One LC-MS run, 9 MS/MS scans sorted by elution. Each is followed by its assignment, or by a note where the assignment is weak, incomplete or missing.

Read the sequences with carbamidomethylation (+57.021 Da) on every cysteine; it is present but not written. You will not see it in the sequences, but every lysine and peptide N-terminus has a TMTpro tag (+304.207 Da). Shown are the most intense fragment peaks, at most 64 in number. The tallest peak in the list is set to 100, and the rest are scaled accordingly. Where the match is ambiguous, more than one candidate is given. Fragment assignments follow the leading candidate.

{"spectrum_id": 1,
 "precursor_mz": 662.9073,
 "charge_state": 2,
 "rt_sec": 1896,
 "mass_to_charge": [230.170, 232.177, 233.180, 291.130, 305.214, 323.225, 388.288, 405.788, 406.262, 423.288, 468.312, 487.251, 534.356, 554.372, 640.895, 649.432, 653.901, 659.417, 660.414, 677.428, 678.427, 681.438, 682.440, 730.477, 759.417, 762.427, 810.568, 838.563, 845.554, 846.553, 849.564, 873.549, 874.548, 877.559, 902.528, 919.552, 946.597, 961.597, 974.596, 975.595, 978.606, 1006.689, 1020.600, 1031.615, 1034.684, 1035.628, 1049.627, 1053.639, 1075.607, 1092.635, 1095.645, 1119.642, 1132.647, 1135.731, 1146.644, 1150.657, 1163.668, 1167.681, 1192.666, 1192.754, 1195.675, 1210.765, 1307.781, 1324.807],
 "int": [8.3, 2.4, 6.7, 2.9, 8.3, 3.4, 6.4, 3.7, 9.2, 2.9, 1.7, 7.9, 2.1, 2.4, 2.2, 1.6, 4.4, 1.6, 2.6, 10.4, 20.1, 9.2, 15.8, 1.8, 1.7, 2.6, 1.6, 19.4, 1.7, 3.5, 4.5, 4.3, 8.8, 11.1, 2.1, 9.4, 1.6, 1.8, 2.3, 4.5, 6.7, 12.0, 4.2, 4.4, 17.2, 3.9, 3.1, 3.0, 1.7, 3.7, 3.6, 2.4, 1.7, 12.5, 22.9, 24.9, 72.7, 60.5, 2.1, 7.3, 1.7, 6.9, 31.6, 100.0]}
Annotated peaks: y3 291.130; cleaved tag 305.214; b1 406.262; y5 487.251; prec-H2O++ 653.901; a2 810.568; b2 838.563; y6-NH3 902.528; y6 919.552; a4 1006.689; b4 1034.684; b5 1135.731; b6 1192.754; prec 1324.807
Hits:
1. TKPVTGN - 60%

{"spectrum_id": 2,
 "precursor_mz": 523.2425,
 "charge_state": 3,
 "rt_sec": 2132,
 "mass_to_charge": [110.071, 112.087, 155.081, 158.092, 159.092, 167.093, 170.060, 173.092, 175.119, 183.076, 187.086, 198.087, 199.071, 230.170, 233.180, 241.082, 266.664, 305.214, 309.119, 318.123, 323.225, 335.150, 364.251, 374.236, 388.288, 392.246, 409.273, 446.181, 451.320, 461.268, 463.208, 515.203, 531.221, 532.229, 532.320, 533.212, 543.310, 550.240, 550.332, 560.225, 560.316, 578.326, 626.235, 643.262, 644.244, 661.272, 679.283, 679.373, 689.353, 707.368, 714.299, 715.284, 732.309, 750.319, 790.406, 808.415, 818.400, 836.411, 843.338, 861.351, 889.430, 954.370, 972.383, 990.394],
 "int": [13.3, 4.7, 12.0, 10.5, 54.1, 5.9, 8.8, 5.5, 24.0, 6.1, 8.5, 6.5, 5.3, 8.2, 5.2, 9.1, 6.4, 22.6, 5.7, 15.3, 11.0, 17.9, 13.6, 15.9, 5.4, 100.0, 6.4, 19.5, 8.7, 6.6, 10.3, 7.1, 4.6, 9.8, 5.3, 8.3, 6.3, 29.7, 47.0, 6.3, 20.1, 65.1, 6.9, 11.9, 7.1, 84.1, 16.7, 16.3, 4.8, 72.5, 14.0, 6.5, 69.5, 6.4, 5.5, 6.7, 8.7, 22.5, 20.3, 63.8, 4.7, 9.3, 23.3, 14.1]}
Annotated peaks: imm(R-NH3) 112.087; int. AE(-h2o)-CO 155.081; y1-NH3 158.092; imm(W) 159.092; y1 175.119; int. AE(-h2o) 183.076; int. E(-h2o)S 199.071; cleaved tag 305.214; y2-NH3 318.123; y2 335.150; a1 364.251; b1 392.246; y3-NH3 446.181; y3 463.208; y4-H2O 532.229; y4-NH3 533.212; y4 550.240; a2 550.332; b2-H2O 560.316; b2 578.326; y5-H2O 643.262; y5-NH3 644.244; y5 661.272; a3 679.373; b3-H2O 689.353; b3 707.368; y6-H2O 714.299; y6-NH3 715.284; y6 732.309; a4 808.415; b4-H2O 818.400; b4 836.411; y7-H2O 843.338; y7 861.351; b5-H2O 889.430; y8-H2O 972.383; y8 990.394
Hits:
1. SWEEAE(-h2o)SQCR - 80%
2. SWEEAES(-h2o)QCR - 10%
Protein: Brevican core protein (Bcan, P55068)

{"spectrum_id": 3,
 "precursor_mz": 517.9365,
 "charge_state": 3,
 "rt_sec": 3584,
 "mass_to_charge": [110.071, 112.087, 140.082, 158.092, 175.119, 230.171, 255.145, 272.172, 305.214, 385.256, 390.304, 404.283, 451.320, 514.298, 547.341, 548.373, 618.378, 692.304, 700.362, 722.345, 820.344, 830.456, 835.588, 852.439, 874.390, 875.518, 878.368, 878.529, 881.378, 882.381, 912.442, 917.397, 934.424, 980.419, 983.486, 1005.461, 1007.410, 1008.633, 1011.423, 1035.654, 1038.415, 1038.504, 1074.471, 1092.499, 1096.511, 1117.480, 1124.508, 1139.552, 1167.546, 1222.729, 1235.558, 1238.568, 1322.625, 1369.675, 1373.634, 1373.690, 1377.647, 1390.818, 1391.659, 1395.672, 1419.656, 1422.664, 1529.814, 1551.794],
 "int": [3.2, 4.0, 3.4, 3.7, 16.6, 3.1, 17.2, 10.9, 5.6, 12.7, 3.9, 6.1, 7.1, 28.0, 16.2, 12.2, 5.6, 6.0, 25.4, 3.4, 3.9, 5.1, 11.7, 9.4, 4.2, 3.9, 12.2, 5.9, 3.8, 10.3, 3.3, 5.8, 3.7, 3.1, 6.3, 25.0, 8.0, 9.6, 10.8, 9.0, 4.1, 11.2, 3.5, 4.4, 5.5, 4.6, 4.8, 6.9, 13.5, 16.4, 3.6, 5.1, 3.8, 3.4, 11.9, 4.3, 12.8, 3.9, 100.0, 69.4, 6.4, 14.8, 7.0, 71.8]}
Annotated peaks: imm(R-NH3) 112.087; y1-NH3 158.092; y1 175.119; y2-NH3 255.145; y2 272.172; cleaved tag 305.214; y3 385.256; a1 390.304; y4 514.298; b2 547.341; b3 618.378; y6 700.362; y7-NH3 820.344; b5 852.439; y8-NH3 917.397; y8 934.424; y9 1005.461; b7 1038.504; y10-NH3 1117.480; a8 1139.552; b8 1167.546; prec 1551.794
Hits:
1. LEAPDADELPR and a sodium ion in place of a proton (+21.982 Da), position not fixed by the fragments - 90%
Protein: Aconitate hydratase, mitochondrial (Aco2, Q9ER34)

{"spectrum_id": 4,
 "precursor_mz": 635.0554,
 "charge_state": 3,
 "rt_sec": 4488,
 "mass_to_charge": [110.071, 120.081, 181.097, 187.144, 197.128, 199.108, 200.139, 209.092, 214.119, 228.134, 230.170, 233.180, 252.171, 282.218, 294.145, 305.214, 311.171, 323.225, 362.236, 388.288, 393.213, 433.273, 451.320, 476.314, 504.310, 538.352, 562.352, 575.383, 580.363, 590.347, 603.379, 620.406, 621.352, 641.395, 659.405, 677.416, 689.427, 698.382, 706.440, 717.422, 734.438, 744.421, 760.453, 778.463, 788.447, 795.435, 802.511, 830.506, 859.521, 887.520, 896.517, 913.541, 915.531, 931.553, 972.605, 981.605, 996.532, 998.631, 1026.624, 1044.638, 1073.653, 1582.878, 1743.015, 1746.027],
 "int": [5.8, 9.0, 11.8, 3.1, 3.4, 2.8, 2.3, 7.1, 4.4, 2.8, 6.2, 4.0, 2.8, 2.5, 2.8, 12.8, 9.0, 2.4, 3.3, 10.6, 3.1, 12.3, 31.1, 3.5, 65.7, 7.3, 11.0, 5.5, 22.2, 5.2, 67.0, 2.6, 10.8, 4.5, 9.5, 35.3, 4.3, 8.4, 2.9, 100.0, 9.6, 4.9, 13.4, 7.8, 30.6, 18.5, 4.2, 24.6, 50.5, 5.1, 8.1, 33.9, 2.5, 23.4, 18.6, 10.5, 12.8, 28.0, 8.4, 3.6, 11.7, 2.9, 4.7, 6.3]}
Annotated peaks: int. T(-h2o)P 181.097; int. NL-CO 200.139; int. VN 214.119; int. NL 228.134; cleaved tag 305.214; b1 362.236; b2 433.273; y1 451.320; a3 476.314; b3 504.310; y2-H2O 562.352; a4 575.383; y2 580.363; b4 603.379; y3-H2O 659.405; y3 677.416; a5 689.427; b5 717.422; y4 760.453; a6 802.511; b6 830.506; y5 859.521; b7-H2O 913.541; b7 931.553; y6 972.605; b8-H2O 1026.624; b8 1044.638; y7 1073.653
Hits:
1. GAAVNLTLVT(-h2o)PEK - 85%
Bond coverage: 12 of 12

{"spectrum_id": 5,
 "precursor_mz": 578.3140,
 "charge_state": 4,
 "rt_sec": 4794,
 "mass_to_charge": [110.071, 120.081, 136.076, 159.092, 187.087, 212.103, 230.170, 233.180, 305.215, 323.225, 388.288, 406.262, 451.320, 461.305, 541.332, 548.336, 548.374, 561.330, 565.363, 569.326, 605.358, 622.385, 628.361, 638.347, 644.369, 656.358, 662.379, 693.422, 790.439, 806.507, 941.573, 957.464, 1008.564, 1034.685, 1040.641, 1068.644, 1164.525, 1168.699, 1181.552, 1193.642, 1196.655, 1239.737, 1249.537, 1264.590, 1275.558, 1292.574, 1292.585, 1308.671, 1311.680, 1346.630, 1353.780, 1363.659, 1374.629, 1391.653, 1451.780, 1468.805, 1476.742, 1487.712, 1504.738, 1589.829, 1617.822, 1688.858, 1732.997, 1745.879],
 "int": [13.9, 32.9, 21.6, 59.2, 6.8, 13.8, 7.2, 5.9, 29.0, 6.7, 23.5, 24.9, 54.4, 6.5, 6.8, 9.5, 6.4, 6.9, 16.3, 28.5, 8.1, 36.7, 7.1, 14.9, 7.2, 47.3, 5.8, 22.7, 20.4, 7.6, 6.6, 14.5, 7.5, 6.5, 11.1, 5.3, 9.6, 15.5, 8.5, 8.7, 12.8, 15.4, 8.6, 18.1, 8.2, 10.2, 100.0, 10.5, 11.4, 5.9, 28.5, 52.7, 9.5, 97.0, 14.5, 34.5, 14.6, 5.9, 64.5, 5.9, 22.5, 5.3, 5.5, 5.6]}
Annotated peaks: nothing assigned
Hits: none found

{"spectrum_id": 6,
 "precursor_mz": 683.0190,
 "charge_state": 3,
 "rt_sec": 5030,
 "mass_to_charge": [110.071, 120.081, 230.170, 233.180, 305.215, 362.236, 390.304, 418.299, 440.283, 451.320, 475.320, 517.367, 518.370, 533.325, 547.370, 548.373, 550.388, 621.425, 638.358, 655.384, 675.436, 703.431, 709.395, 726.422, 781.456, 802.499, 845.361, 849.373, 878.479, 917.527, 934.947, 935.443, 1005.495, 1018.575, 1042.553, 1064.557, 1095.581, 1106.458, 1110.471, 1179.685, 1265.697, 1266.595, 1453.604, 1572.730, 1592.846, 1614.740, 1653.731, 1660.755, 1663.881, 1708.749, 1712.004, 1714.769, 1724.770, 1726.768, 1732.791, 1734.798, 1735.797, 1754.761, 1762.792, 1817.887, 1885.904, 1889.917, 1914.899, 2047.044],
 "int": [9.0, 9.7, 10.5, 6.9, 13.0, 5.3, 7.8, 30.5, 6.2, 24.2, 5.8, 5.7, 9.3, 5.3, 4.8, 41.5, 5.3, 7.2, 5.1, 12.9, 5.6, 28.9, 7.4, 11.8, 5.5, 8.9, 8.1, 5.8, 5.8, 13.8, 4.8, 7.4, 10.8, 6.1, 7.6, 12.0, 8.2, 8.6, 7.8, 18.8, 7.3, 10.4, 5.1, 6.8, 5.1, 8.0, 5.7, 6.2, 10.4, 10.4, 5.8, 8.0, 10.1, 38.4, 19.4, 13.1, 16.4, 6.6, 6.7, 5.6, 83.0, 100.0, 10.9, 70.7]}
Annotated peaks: imm(F) 120.081; cleaved tag 305.215; b1 362.236; y1 451.320; b2 475.320; y3 621.425; y4 781.456; y6 1005.495; b7 1042.553; b9 1266.595; y11 1572.730; prec 2047.044
Hits:
1. GIFGFTDSDCIGK plus a sodium ion in place of a proton (+21.982 Da), site not determined - 40%

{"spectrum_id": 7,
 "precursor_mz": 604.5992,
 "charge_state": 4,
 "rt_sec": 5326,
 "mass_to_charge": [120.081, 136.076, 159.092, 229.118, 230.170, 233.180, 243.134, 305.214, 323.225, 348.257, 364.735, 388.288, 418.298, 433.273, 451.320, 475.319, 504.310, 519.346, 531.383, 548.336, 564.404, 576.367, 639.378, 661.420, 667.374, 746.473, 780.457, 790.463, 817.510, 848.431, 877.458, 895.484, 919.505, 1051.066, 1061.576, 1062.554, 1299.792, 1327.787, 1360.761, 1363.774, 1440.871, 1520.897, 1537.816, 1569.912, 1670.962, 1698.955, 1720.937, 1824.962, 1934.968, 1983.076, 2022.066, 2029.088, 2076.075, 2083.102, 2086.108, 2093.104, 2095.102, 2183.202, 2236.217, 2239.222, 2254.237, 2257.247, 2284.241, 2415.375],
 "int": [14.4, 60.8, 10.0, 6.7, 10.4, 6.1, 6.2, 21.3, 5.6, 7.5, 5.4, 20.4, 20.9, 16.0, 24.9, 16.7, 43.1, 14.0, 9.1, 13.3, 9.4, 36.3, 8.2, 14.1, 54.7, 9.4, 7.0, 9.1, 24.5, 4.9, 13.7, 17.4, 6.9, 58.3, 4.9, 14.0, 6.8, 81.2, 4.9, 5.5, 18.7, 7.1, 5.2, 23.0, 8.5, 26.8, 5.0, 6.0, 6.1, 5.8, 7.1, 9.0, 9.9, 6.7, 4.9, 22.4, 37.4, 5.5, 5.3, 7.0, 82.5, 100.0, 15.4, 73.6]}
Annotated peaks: imm(Y) 136.076; cleaved tag 305.214; b1 433.273; y1 451.320; b2 504.310; a3 639.378; int. IDK 661.420; b3 667.374; b4 780.457; int. DKLE 790.463; b5 895.484; a6 1299.792; b6 1327.787; b7 1440.871; y7 1520.897; b8 1569.912; b9 1720.937; prec 2415.375
Hits:
1. QAYIDKLEELMK and a sodium ion in place of a proton (+21.982 Da), position not fixed by the fragments - 90%
Protein: Heat shock protein 105 kDa (Hsph1, Q66HA8)

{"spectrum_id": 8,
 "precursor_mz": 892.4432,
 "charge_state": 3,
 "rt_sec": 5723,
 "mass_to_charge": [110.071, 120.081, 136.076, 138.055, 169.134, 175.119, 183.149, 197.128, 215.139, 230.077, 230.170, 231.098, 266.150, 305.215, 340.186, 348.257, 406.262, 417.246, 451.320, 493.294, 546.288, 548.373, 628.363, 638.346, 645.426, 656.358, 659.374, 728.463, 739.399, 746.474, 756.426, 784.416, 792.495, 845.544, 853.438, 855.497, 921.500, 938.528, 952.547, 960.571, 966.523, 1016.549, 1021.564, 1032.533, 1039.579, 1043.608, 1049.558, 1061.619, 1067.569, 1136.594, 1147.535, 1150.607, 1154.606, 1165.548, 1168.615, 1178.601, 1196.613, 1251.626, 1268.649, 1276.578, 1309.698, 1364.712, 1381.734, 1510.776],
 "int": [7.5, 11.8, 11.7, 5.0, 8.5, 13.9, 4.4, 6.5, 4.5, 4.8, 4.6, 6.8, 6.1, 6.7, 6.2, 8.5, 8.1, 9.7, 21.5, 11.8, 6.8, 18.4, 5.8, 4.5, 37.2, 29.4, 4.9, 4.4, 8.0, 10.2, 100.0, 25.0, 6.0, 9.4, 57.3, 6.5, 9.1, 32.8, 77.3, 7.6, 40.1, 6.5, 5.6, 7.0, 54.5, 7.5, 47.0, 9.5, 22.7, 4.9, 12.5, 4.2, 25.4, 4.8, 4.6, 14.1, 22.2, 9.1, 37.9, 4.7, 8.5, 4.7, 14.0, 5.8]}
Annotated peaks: imm(Y) 136.076; int. PV-CO 169.134; y1 175.119; int. PV 197.128; int. LT 215.139; int. ND 230.077; int. TE 231.098; cleaved tag 305.215; int. PLE 340.186; b1 406.262; y3 417.246; b2 493.294; y4 546.288; a3 628.363; b3-H2O 638.346; b3 656.358; y5 659.374; y6-NH3 739.399; y6 756.426; b4 784.416; b5-H3PO4 853.438; y7 855.497; y8 952.547; b6-H3PO4 966.523; y9-H2O 1021.564; y9 1039.579; b7-H3PO4 1067.569; y10-H2O 1136.594; b7-H2O 1147.535; y10 1154.606; b7 1165.548; b8-H3PO4 1196.613; y11-NH3 1251.626; y11 1268.649; b8-H2O 1276.578; b9-H3PO4 1309.698; y12-NH3 1364.712; y12 1381.734; y13 1510.776
Hits:
1. TSYQS(ph)LTELNDSPVPLELER - 99%
Bond coverage: 16 of 19 | Protein: Syntaxin binding protein 5L (Stxbp5l, D3ZU84)

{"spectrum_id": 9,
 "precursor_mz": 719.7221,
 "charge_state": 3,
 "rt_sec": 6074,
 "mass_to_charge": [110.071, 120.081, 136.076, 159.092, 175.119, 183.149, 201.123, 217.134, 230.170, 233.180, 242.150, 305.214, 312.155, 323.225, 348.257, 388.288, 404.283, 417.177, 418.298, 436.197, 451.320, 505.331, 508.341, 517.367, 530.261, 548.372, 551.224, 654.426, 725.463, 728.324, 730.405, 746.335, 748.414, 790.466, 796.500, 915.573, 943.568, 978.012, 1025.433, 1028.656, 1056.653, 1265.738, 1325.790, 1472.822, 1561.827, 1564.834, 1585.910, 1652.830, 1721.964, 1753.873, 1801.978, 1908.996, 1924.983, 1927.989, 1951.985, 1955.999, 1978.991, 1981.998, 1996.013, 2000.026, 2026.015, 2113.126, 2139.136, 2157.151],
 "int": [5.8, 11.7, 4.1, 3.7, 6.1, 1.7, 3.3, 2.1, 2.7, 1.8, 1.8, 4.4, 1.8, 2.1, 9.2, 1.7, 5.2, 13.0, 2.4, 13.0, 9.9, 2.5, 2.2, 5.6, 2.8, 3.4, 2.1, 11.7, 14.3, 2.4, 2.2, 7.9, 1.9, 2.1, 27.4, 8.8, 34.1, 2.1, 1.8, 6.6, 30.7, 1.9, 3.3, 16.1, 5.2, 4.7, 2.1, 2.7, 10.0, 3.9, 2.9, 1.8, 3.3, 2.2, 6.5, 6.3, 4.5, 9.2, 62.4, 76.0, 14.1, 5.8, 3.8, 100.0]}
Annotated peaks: y1 175.119; cleaved tag 305.214; b1 404.283; y3 436.197; b2 505.331; y4 551.224; b5 790.466; y8-NH3 1025.433; b10-NH3 1325.790; y14 1652.830; b13 1721.964; y15 1753.873; prec 2157.151
Hits:
1. VTPSTVLLQVLEDTCR with a sodium ion in place of a proton (+21.982 Da) (unlocalised) - 40%

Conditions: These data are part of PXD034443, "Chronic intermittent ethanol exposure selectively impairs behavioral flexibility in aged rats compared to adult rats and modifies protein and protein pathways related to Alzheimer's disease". Species of origin: Rattus norvegicus. Recorded for this sample: material: hippocampus; time: aged (70 weeks old at start); tmt mix: ethanol gavage and water gavage rats; fraction: 10. Enzymatic digestion was performed using trypsin. MS instrument: Q Exactive HF.